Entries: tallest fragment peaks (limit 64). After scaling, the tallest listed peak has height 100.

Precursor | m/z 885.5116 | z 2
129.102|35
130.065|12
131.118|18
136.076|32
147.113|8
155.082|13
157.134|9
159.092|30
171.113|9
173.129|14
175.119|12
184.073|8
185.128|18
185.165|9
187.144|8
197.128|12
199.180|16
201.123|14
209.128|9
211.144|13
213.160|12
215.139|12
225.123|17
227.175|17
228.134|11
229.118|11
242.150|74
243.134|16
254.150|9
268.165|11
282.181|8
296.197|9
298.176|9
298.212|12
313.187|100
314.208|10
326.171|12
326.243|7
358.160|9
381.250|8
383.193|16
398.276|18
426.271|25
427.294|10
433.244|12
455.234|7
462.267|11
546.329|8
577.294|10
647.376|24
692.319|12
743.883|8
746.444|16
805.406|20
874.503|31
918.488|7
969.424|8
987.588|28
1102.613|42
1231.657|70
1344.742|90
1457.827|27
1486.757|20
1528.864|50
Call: LQAILEDIQVTLFTR(+10) - fairly high
PTMs: a heavy SILAC label on R15 | Elemental formula: C74[13C]6H134N16[15N]4O24 | Calculated monoisotopic mass: 1768.9963 Da | Cleavages seen: 12 of 14 | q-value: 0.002 | Precursor neutral mass: 1769.009 Da
Labelled peaks: 173.129 int VT-CO | 185.128 y1+ | 187.144 int TL-CO | 197.128 int TL-H2O | 199.180 int IL-CO | 201.123 int VT | 215.139 int TL | 225.123 b2-NH3+ | 227.175 int IL | 228.134 int QV | 229.118 int DI | 242.150 b2+ | 243.134 int LE | 268.165 y2-H2O+ | 296.197 int VTL-H2O | 298.212 int AIL | 313.187 b3+ | 314.208 int VTL | 358.160 int LED | 398.276 a4+ | 426.271 b4+ | 433.244 y3+ | 546.329 y4+ | 647.376 y5+ | 746.444 y6+ | 874.503 y7+ | 987.588 y8+ | 1102.613 y9+ | 1231.657 y10+ | 1344.742 y11+ | 1457.827 y12+ | 1528.864 y13+

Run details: The proteins had been digested by trypsin. The instrument was Q Exactive HF, and the fragmentation method was HCD.